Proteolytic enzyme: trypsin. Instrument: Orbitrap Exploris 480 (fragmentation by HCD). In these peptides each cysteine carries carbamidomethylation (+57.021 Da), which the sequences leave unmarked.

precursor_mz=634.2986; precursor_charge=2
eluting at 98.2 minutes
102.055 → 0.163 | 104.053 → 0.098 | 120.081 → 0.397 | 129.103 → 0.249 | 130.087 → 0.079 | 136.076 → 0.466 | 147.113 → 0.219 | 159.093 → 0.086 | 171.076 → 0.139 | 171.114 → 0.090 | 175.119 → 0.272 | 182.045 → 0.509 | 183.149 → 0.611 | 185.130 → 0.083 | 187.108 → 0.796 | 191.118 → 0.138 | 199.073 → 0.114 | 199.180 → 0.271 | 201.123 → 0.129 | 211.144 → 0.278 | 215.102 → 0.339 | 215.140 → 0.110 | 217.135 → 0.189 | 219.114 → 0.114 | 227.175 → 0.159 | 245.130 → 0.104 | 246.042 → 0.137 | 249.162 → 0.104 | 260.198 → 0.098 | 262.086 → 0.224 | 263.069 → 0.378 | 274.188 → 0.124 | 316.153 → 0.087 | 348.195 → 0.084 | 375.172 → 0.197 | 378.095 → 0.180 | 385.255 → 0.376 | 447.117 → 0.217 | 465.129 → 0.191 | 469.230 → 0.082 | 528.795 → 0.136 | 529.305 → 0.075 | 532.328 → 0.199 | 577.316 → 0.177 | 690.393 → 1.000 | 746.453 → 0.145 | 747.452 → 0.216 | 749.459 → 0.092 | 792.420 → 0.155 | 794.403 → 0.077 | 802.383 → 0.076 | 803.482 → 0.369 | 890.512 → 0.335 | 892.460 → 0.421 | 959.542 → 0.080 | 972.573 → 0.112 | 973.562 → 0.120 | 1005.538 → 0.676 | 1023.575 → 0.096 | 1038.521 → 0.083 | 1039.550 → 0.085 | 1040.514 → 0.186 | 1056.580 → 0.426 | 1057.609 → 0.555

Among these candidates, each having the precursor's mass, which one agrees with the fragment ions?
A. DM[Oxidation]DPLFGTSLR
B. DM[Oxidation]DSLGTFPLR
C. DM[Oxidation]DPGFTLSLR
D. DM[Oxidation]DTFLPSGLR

Chosen: B (DM[Oxidation]DSLGTFPLR). b and y ions that find a matching peak: 5 for A, 10 for B, 5 for C and 6 for D.

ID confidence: good, 90%
Peak labels:
imm(M)	104.053
imm(F)	120.081
y1	175.119
b2-CH4SO	199.073
b2	263.069
DSL internal	316.153
b3	378.095
y3	385.255
b4-H2O	447.117
b4	465.129
y4	532.328
y6	690.393
y7	803.482
y8	890.512
y9	1005.538